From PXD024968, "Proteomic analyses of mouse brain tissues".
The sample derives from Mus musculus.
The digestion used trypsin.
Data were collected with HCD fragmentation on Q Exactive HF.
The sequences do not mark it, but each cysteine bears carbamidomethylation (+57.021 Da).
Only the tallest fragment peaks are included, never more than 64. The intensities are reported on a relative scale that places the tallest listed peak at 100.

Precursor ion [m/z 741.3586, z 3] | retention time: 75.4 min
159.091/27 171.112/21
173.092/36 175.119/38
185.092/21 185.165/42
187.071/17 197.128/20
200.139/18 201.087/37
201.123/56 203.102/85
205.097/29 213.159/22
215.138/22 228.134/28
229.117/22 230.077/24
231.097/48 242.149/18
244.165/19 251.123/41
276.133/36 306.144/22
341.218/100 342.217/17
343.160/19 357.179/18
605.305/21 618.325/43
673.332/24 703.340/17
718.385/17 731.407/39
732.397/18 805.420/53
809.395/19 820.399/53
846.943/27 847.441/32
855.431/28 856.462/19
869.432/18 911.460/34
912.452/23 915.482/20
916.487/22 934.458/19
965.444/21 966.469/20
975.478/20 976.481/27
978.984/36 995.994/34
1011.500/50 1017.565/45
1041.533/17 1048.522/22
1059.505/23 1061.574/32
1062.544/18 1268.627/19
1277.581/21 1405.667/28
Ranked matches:
1. TEGGATVTVKDDQVFSMNPPK as its M+1 isotope: 0.85
PTMs: none; Theoretical neutral mass: 2220.0732 Da; Intensity explained: 27%; Bonds covered: 8 of 20; From protein: Myosin-4 (Myh4, Q5SX39); Residues: 64-84
Identified fragments: y3 = 341.218, a2 = 203.102, y7 = 820.399, b2 = 231.097, y19++ = 995.994, y4++ = 228.134, y12 = 1405.667, y6 = 673.332, y11 = 1277.581, y3++ = 171.112, int DQV = 343.160, y2 = 244.165, b16-H2O++ = 809.395, y12++ = 703.340